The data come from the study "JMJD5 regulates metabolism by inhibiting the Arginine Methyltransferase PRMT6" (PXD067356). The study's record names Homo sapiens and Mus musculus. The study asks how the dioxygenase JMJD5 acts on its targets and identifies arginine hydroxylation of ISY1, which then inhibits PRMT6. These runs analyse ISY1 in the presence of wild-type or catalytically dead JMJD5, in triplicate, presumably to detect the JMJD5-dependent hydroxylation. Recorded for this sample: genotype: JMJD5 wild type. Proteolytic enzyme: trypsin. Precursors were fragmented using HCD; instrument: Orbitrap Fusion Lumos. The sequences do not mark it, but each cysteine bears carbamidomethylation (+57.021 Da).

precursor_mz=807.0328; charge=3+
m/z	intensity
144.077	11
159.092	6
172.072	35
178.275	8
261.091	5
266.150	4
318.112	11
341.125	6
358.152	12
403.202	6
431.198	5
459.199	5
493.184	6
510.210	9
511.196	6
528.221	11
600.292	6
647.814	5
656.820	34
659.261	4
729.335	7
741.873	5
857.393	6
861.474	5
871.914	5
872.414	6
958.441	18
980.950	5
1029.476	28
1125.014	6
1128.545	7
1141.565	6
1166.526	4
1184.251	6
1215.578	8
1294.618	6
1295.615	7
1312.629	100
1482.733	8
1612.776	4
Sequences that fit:
1. (+43.01)-QWTSMMEGLPSVATQEANMHK (probable, 90%)
Theoretical neutral mass: 2418.0766 Da
Error: -0.0 ppm
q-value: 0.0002
Measured neutral mass: 2418.077 Da
Stretches of unproven order: S4-M5, M6-E7, G8-L9, A17-K21
Fragment ions: a(1) 144.077, imm W 159.092, b(1) 172.072, int ME 261.091, int MEG 318.112, b(2)-NH3 341.125, b(2) 358.152, int MEGL 431.198, b(3) 459.199, b(4)-H2O 528.221, y(5) 600.292, y(12)-H2O^2 647.814, y(12)^2 656.820, b(5)-H2O 659.261, y(6) 729.335, y(14)^2 741.873, y(7) 857.393, y(16)^2 871.914, y(16)^2+i 872.414, y(8) 958.441, y(18)^2 980.950, y(9) 1029.476, y(10) 1128.545, y(11) 1215.578, y(12)-H2O 1294.618, y(12)-NH3 1295.615, y(12) 1312.629, y(14) 1482.733